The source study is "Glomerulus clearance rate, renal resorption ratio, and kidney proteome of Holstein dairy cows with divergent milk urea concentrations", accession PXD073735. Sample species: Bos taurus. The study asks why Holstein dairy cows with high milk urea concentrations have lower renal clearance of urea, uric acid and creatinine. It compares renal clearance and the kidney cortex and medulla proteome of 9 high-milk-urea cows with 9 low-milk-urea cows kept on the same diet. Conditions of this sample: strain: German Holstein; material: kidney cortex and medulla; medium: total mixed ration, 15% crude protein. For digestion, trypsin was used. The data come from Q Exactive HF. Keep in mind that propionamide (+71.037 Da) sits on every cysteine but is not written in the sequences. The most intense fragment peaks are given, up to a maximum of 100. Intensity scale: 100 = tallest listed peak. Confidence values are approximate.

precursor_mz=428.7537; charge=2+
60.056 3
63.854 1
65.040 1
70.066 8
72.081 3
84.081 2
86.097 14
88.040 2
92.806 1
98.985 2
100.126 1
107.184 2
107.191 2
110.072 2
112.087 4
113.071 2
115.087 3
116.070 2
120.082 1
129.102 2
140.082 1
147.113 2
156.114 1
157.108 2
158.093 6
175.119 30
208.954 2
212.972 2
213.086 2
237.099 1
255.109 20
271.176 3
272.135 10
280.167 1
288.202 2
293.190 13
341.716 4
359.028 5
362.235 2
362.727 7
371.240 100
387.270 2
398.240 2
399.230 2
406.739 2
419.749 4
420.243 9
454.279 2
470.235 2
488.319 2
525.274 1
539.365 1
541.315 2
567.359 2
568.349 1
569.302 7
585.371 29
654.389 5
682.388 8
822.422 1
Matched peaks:
y6^2	371.240
y1	175.119
y5	585.371
b2-NH3	255.109
imm. L/I	86.097
y5^2	293.190
b2	272.135
parent-NH3^2	420.243
imm. P	70.066
b6	682.388
b5	569.302
y6-NH3^2	362.727
y1-NH3	158.093
a6	654.389
imm. R-NH3	112.087
parent-H2O^2	419.749
y2-NH3	271.176
imm. V	72.081
y4	488.319
y5-H2O	567.359
y3	387.270
y2	288.202
y1-H2O	157.108
a1	88.040
y6-H2O^2	362.235
b4	470.235
int. RPTV	454.279
y5-NH3	568.349
Sequence: DRPTVIR
Estimated probability: 0.99
PTMs: none
Calculated monoisotopic mass: 855.4926 Da
Intensity explained: 83%
Source protein: Low-density lipoprotein receptor-related protein 2 (LRP2, F1N6H1)
Position in protein: 2307-2313
Residues whose order the peaks leave open: none